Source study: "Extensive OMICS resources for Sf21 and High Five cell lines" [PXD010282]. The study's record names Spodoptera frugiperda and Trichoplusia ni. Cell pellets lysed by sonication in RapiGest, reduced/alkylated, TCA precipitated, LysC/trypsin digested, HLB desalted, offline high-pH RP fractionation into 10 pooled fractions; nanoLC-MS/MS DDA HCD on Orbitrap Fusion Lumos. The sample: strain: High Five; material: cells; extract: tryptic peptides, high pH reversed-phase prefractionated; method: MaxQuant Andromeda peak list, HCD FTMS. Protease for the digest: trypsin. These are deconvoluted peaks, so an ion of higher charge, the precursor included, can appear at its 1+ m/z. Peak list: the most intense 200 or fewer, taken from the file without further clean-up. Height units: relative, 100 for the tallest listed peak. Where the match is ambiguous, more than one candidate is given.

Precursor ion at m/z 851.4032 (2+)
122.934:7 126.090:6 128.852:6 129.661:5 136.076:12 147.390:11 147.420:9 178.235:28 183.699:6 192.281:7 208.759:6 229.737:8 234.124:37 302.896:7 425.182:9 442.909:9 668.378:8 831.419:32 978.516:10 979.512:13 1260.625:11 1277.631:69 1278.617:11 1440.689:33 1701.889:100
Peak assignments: 831.419 y7; 978.516 y8 +F; 1277.631 y12; 1440.689 y13 +Y; 425.182 b3 +NFY; 234.124 a2; 136.076 Imm-Y
Interpretation: NFYGGGQFNTQEAIR
Est. probability: 90%
Could also be: none found
Modifications: none
Formula: C75H108N22O24
Error: +0.7 ppm
Backbone bonds with an ion: 4 of 14
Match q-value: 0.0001
Species: Trichoplusia ni
Residues whose order the peaks leave open: N1-F2, G4-Q7, N9-R15